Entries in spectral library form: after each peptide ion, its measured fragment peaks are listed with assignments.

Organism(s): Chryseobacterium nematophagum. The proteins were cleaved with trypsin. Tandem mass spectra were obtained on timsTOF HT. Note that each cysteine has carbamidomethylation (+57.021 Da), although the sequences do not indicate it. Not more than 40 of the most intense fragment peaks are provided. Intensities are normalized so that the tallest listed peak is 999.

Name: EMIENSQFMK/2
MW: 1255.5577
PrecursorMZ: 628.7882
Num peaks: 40
261.089 41 b2
278.153 46 y2
313.113 32
328.166 38
329.139 30
356.166 58 b3-H2O
425.224 123 y3
441.168 32
459.184 46 int ENSQ
477.207 42 int NSQF
485.209 32 b4-H2O
536.255 75 y4-NH3
553.282 70 y4
571.260 36
588.240 49
606.251 68
640.314 270 y5
719.333 53
737.331 63 y6-NH3
754.354 647 y6
765.319 29
788.422 31
788.437 40
796.394 33
813.419 85
848.366 56
865.382 230 y7-H2O
865.394 58
867.372 47
883.398 999 y7
893.365 52
901.510 43
979.458 47 y8-NH3
996.484 605 y8
1026.510 34
1237.689 128
1255.559 81
1255.727 33
1256.685 150
1257.604 59
Estimated probability: 99%

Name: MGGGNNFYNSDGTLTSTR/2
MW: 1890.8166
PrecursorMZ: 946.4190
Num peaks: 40
363.198 265 y3
417.157 92 b5
464.247 428 y4
497.143 186
514.172 296 b6-NH3
531.197 222 b6
577.330 234 y5
633.250 125
644.209 136
650.271 103 a7
661.236 223 b7-NH3
661.248 286
678.269 336 b7
735.399 341 y7
736.391 98
813.336 93 a8
824.307 122 b8-NH3
841.330 204 b8
850.430 410 y8
880.893 104 y17++
937.454 432 y9
938.353 98 b9-NH3
948.433 146
955.377 153 b9
1051.503 641 y10
1157.432 90 b11
1157.438 96
1196.546 117 y11-H2O
1214.569 716 y11
1361.634 219 y12
1475.675 136 y13
1703.758 285 y16
1703.768 216
1705.752 105
1760.782 172 y17
1760.790 177
1855.780 287
1873.806 999
1889.906 757
1894.836 803
Estimated probability: 99%

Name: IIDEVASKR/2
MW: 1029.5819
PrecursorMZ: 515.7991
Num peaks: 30
303.212 11 y2
336.699 10
342.203 20 b3
344.148 11 int DEV
358.161 12 int IDE
373.219 16 y3-NH3
415.186 12
443.253 16
450.252 10 y8-H2O++
461.283 84 y4
462.279 18
462.295 21
491.981 10
505.843 13
543.319 12
560.352 153 y5
592.349 13
610.361 18
671.387 35 y6-H2O
689.393 199 y6
690.412 11
758.431 10
768.394 12
786.400 66
788.372 11
804.423 999 y7
829.447 10
899.491 10 y8-H2O
900.476 10 y8-NH3
917.507 293 y8
Estimated probability: 99%